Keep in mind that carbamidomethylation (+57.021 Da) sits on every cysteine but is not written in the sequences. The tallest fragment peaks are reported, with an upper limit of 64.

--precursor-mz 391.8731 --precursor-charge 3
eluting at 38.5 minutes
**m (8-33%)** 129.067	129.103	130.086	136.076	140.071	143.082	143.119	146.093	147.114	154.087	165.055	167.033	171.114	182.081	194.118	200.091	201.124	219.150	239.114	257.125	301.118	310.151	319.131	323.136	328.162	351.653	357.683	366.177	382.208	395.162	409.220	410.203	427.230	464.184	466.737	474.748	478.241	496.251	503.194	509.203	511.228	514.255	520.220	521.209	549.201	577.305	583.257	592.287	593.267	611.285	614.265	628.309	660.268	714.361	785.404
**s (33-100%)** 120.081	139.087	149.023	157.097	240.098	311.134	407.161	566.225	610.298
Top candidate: AAVFAHVEMAK
Conf.: 0.99
Monoisotopic mass: 1172.6012 Da; Mass error: -3.2 ppm; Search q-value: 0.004; Precursor neutral mass: 1172.597 Da
Peak identities: immonium F at 120.081, y1-H2O at 129.103, y1-NH3 at 130.086, b2 at 143.082, y1 at 147.114, y2-NH3 at 201.124, y6(2+) at 357.683, y8(2+) at 466.737, y4 at 478.241, b10(2+) at 514.255, y5 at 577.305, y6 at 714.361, y7 at 785.404

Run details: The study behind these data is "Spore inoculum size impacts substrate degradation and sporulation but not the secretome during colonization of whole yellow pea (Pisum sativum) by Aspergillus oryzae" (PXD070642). Organisms in this study: Lathyrus oleraceus and Aspergillus oryzae RIB40. Conditions of this sample: material: aqueous extract of colonized pea; time: 7 days; medium: whole yellow pea (solid-state fermentation). Digest: trypsin. Instrument = Orbitrap Exploris 480.